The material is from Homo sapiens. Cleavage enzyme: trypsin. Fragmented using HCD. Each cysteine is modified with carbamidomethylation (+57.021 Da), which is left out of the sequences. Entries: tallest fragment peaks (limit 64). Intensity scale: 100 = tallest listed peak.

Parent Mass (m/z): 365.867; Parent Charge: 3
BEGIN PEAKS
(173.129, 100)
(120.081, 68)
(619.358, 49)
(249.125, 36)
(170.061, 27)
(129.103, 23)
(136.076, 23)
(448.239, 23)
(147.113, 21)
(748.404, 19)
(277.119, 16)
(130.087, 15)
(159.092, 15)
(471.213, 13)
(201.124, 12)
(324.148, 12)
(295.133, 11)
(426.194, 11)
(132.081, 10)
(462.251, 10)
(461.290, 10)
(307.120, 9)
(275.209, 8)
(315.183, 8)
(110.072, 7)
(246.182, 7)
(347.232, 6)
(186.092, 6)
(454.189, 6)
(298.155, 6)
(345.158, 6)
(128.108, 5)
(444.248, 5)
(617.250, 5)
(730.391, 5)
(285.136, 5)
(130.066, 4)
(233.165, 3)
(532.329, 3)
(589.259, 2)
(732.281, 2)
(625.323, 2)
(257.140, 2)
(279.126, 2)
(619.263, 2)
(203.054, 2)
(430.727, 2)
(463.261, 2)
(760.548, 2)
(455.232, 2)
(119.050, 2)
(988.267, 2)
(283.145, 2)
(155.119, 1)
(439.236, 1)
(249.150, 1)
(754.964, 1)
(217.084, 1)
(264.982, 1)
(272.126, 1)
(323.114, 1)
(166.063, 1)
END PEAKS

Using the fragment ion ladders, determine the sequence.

With a charge of 3+, the precursor at m/z 365.867 amounts to 1094.579 Da as a neutral molecule.

y-ion series, C-terminus onward, starting at 19.018 (water plus a proton):
y1 147.113: +128.095 = K
y2 275.209: +128.096 = K
y3 461.290: +186.081 = W
y4 532.329: +71.039 = A
y5 619.358: +87.029 = S
y6 748.404: +129.046 = E
MH+ exceeds the last y ion by 347.18, corresponding to residues not identified by this step

Combined: <gap 347.18>ESAWKK. These steps give only the mass of each gap.

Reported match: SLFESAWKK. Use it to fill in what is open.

Gap 347.18 -> SLF (347.185)
Calculated mass 1094.576 Da; observed 1094.579 Da.

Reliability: 99%
Explained peaks: 147.11 = y1 | 275.21 = y2 | 461.29 = y3 | 532.33 = y4 | 619.36 = y5 | 748.40 = y6 | 448.24 = y7²⁺ | 201.12 = b2 | 129.10 = y1-H2O | 130.09 = y1-NH3 | 730.39 = y6-H2O | 439.24 = y7-H2O²⁺ | 173.13 = a2 | 217.08 = ES internal | 249.13 = FE-CO internal | 277.12 = FE internal | 315.18 = WK internal | 345.16 = SAW internal | 120.08 = F immonium | 159.09 = W immonium